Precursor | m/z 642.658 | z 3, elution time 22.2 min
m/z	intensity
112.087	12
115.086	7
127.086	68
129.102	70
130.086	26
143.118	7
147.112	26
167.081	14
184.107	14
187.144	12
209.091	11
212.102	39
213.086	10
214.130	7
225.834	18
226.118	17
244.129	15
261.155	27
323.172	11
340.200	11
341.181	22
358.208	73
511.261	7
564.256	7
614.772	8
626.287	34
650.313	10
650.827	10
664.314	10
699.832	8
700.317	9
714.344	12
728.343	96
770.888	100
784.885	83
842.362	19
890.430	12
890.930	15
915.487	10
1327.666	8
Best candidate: (cam)-RPAEDTDRETVAGIPNK - good
Mods: carbamidomethylation on the N-terminus | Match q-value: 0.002 | Protein: AT-rich interactive domain-containing protein 2 (ARID2, Q68CP9) | Residues: 1517-1533 | Neutral mass: 1924.952 Da
Fragment assignments: 147.112 (y1), 261.155 (y2), 358.208 (y3), 214.130 (b1), 511.261 (b4), 626.287 (b5), 842.362 (b7), 564.256 (b9²⁺), 664.314 (b11²⁺), 699.832 (b12²⁺), 728.343 (b13²⁺), 784.885 (b14²⁺), 890.430 (b16²⁺), 129.102 (y1-H2O), 130.086 (y1-NH3), 244.129 (y2-NH3), 340.200 (y3-H2O), 341.181 (y3-NH3), 184.107 (internal PN-CO), 212.102 (internal PN), 112.087 (imm R-NH3), 890.930 (b16²⁺ 13C)

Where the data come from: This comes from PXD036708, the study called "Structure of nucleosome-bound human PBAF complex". Organism(s): Homo sapiens. Recorded for this sample: strain: Expi293F; material: purified recombinant PBAF complex bound to acetylated nucleosome; treatment: DSS cross-linking with ADP-BeF3. Protease used: trypsin. Mass spectrometer: Q Exactive. Fragmentation method: HCD.